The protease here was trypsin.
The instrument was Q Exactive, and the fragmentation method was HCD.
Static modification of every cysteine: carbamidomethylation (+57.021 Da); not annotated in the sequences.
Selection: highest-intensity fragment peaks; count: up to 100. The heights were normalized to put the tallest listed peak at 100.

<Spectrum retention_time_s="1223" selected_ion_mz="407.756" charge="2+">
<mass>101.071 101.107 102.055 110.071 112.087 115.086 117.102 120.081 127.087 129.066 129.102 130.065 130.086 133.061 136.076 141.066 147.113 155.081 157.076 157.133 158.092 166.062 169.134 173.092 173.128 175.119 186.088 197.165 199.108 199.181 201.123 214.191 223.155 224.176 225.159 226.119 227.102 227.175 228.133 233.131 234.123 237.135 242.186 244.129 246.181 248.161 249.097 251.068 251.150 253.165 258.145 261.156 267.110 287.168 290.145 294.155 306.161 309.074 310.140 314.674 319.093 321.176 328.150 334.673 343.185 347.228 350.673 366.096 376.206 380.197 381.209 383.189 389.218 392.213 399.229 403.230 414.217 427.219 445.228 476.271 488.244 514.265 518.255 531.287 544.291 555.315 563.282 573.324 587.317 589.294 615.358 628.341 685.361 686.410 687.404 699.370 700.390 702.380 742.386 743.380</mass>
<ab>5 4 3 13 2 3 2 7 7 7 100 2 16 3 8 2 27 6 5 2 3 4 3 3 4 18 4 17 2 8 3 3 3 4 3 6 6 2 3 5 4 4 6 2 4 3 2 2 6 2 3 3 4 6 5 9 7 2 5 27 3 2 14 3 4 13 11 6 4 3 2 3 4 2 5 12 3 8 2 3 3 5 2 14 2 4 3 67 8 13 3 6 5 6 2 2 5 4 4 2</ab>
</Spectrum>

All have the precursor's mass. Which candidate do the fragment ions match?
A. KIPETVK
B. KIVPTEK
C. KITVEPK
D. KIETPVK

Which one? A, KIPETVK. Ion matches (b and y): 8 for A, 5 for B, 5 for C and 6 for D.

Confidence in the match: near certain, 99%
Labelled peaks:
a1: 101.107
imm(E): 102.055
y1-H2O: 129.102
y1-NH3: 130.086
y1: 147.113
a2: 214.191
b2-H2O: 224.176
b2-NH3: 225.159
b2: 242.186
y2: 246.181
y5^2+: 287.168
int PET-H2O: 310.140
int PET: 328.150
y3: 347.228
int PETV: 427.219
y4: 476.271
y5-H2O: 555.315
y5: 573.324
y6: 686.410